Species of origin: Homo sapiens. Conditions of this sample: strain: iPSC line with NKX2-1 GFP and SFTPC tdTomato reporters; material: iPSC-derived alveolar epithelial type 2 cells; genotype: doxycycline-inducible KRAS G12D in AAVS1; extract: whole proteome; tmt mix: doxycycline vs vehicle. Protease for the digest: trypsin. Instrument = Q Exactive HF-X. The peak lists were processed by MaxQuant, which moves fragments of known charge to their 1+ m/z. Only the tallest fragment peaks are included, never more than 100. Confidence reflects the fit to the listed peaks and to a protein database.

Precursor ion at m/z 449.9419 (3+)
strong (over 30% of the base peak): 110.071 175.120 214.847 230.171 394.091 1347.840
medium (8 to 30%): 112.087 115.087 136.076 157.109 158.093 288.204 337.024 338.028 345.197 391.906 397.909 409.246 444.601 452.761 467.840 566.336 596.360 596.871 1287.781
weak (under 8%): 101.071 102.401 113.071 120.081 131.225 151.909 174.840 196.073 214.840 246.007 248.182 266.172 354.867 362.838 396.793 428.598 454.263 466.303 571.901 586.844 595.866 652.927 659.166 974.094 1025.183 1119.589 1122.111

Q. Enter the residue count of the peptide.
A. Peptide length = 7 residues.

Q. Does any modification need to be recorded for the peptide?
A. Yes, the peptide bears a TMT 6/10/11-plex tag on the N-terminus and a TMT 6/10/11-plex tag on K2.

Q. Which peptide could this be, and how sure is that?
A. [+229.1629]-DK[+229.1629]DSIRR [85%]; or something else [15%]

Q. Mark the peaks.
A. y1 = 175.12, y4^2 = 266.17, b1 = 345.20, b3^2 = 409.25, b4^2 = 452.76, y1-18 = 157.11, y1-17 = 158.09, R-17 immonium = 112.09, intact tag = 230.17

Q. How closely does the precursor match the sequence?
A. The theoretical value, m/z 449.9418, yields a relative error of +0.2 ppm.

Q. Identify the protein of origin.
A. NADH dehydrogenase [ubiquinone] 1 alpha subcomplex subunit 9, mitochondrial (NDUFA9, Q16795), residues 112 to 118.